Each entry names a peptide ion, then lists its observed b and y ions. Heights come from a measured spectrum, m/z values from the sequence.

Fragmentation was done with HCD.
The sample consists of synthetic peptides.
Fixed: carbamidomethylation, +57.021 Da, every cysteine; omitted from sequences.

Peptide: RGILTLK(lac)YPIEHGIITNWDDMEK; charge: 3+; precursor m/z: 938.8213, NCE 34
147.11 ... 496 = y1
276.16 ... 390 = y2
407.20 ... 323 = y3
427.78 ... 128 = b7(2+)
440.30 ... 52 = b4
509.31 ... 77 = b8(2+)
522.22 ... 376 = y4
541.35 ... 60 = b5
557.83 ... 70 = b9(2+)
637.25 ... 140 = y5
654.43 ... 208 = b6
678.90 ... 35 = b11(2+)
729.84 ... 273 = y12(2+)
794.36 ... 67 = y13(2+)
823.33 ... 129 = y6
854.55 ... 523 = b7
889.02 ... 462 = b15(2+)
899.43 ... 157 = y15(2+)
937.37 ... 98 = y7
996.57 ... 405 = b17(2+)
1017.61 ... 863 = b8
1038.42 ... 256 = y8
1089.61 ... 56 = b18(2+)
1147.12 ... 172 = b19(2+)
1188.08 ... 43 = y19(2+)
1204.63 ... 627 = b20(2+)
1227.75 ... 271 = b10
1270.15 ... 70 = b21(2+)
1334.68 ... 115 = b22(2+)
1356.79 ... 999 = b11
1458.67 ... 140 = y12
1797.85 ... 55 = y15

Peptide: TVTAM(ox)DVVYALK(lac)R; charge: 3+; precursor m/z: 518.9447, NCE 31
175.12 ... 665 = y1
201.12 ... 587 = b2
302.17 ... 72 = b3
361.71 ... 46 = y5(2+)
373.21 ... 311 = b4
375.24 ... 176 = y2
411.25 ... 15 = y6(2+)
460.78 ... 11 = y7(2+)
488.32 ... 510 = y3
518.30 ... 25 = y8(2+)
559.36 ... 999 = y4
635.27 ... 176 = b6
722.42 ... 943 = y5
734.34 ... 136 = b7
821.49 ... 359 = y6
833.41 ... 27 = b8
920.56 ... 12 = y7
1035.58 ... 29 = y8

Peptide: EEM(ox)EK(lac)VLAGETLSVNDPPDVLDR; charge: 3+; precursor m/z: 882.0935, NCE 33
175.12 ... 109 = y1
259.09 ... 51 = b2
290.15 ... 30 = y2
403.23 ... 34 = y3
406.22 ... 230 = y7(2+)
502.30 ... 98 = y4
617.33 ... 39 = y5
714.38 ... 136 = y6
811.43 ... 999 = y7
926.46 ... 48 = y8
1040.50 ... 154 = y9
1139.57 ... 49 = y10
1226.60 ... 107 = y11

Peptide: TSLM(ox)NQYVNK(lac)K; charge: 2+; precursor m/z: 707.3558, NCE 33
147.11 ... 225 = y1
189.09 ... 265 = b2
302.17 ... 233 = b3
347.23 ... 548 = y2
426.23 ... 48 = y6(2+)
449.21 ... 165 = b4
461.27 ... 999 = y3
556.77 ... 100 = y8(2+)
560.34 ... 583 = y4
563.25 ... 70 = b5
613.32 ... 55 = y9(2+)
691.31 ... 54 = b6
723.40 ... 829 = y5
851.46 ... 290 = y6
854.37 ... 40 = b7
965.51 ... 819 = y7
1112.54 ... 352 = y8
1225.62 ... 82 = y9

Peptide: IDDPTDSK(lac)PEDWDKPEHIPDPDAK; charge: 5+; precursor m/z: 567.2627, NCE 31
147.11 ... 483 = y1
215.62 ... 27 = y4(2+)
218.15 ... 956 = y2
229.12 ... 95 = b2
321.66 ... 599 = y6(2+)
333.18 ... 170 = y3
430.23 ... 999 = y4
511.25 ... 14 = y9(2+)
545.26 ... 181 = y5
554.93 ... 120 = y14(3+)
559.78 ... 49 = y10(2+)
604.60 ... 36 = b15(3+)
623.82 ... 94 = y11(2+)
630.30 ... 279 = y16(3+)
642.31 ... 991 = y6
681.34 ... 72 = y12(2+)
693.30 ... 7 = b17(3+)
736.31 ... 26 = b12(2+)
755.39 ... 39 = y7
763.35 ... 54 = b19(3+)
944.94 ... 104 = y16(2+)
1144.52 ... 15 = b19(2+)
1285.54 ... 6 = b11

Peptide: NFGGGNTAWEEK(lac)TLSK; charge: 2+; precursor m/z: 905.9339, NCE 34
147.11 ... 53 = y1
234.14 ... 84 = y2
262.12 ... 96 = b2
319.14 ... 26 = b3
347.23 ... 47 = y3
448.28 ... 87 = y4
648.39 ... 47 = y5
777.44 ... 63 = y6
906.48 ... 999 = y7
1092.56 ... 125 = y8
1163.59 ... 59 = y9
1264.64 ... 37 = y10
1435.71 ... 18 = y12
1492.73 ... 17 = y13
1549.75 ... 41 = y14

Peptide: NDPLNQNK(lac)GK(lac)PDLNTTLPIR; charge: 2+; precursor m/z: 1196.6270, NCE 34
175.12 ... 143 = y1
230.08 ... 60 = b2
327.13 ... 109 = b3
385.26 ... 358 = y3
440.21 ... 42 = b4
498.34 ... 79 = y4
599.39 ... 66 = y5
700.44 ... 70 = y6
814.48 ... 88 = y7
927.56 ... 274 = y8
1139.64 ... 999 = y10
1339.76 ... 90 = y11
1396.78 ... 407 = y12
1596.90 ... 81 = y13
1710.94 ... 126 = y14

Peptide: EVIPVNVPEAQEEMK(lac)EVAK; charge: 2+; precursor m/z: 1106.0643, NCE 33
147.11 ... 26 = y1
218.15 ... 39 = y2
229.12 ... 272 = b2
317.22 ... 31 = y3
342.20 ... 32 = b3
439.26 ... 19 = b4
446.26 ... 39 = y4
646.38 ... 64 = y5
652.37 ... 31 = b6
730.85 ... 106 = y12(2+)
751.43 ... 38 = b7
777.42 ... 66 = y6
780.38 ... 12 = y13(2+)
906.46 ... 56 = y7
935.47 ... 29 = y16(2+)
1035.50 ... 57 = y8
1163.56 ... 42 = y9
1234.60 ... 86 = y10
1363.64 ... 35 = y11
1460.69 ... 999 = y12
1559.76 ... 67 = y13
1673.81 ... 69 = y14
1869.93 ... 59 = y16

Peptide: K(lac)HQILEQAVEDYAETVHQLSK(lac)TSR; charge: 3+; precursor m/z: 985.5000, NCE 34
175.12 ... 238 = y1
262.15 ... 47 = y2
338.18 ... 999 = b2
363.20 ... 60 = y3
466.24 ... 470 = b3
475.26 ... 39 = b7(2+)
510.78 ... 101 = b8(2+)
514.78 ... 158 = y8(2+)
560.31 ... 95 = b9(2+)
563.31 ... 38 = y4
579.32 ... 256 = b4
614.84 ... 39 = y10(2+)
650.35 ... 188 = y5
679.36 ... 37 = y11(2+)
682.35 ... 86 = b11(2+)
692.41 ... 130 = b5
714.88 ... 32 = y12(2+)
763.43 ... 276 = y6
763.88 ... 38 = b12(2+)
796.41 ... 62 = y13(2+)
821.45 ... 134 = b6
853.92 ... 32 = y14(2+)
891.49 ... 439 = y7
918.44 ... 58 = y15(2+)
949.51 ... 88 = b7
967.98 ... 41 = y16(2+)
1003.49 ... 81 = y17(2+)
1020.55 ... 143 = b8
1028.55 ... 619 = y8
1119.62 ... 112 = b9
1127.62 ... 190 = y9
1132.05 ... 83 = y19(2+)
1188.59 ... 136 = y20(2+)
1228.66 ... 239 = y10
1245.13 ... 93 = y21(2+)
1248.66 ... 41 = b10
1309.16 ... 70 = y22(2+)
1357.71 ... 167 = y11
1363.69 ... 74 = b11
1428.74 ... 140 = y12
1591.81 ... 89 = y13
1706.83 ... 80 = y14
1835.88 ... 76 = y15